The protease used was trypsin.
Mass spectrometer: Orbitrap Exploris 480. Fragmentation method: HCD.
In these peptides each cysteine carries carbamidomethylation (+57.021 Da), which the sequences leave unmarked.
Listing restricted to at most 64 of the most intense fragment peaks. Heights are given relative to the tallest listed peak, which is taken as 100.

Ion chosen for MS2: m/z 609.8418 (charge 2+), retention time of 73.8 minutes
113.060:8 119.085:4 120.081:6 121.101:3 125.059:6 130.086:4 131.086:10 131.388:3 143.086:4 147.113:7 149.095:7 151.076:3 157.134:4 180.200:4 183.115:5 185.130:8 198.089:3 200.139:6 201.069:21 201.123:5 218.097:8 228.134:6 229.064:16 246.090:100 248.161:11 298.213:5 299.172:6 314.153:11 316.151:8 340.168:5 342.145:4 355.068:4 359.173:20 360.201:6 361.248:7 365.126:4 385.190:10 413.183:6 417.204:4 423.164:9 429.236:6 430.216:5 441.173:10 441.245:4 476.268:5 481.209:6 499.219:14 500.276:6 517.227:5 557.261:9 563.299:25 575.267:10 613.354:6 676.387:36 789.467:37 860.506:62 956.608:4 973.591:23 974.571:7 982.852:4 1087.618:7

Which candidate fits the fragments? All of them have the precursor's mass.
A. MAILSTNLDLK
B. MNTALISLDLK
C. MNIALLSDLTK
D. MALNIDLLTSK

C

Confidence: 99%
Fragment assignments: y1-17 (130.09), y1 (147.11), internal-NI-28 (200.14), internal-LS (201.12), a2 (218.10), internal-NI (228.13), b2-17 (229.06), b2 (246.09), y2 (248.16), internal-IAL (298.21), internal-NIA (299.17), internal-LSD (316.15), b3-17 (342.15), b3 (359.17), y3 (361.25), b4-17 (413.18), internal-LLSD (429.24), b4 (430.22), y4 (476.27), y5 (563.30), y6 (676.39), y7 (789.47), y8 (860.51), y9 (973.59), y10 (1087.62)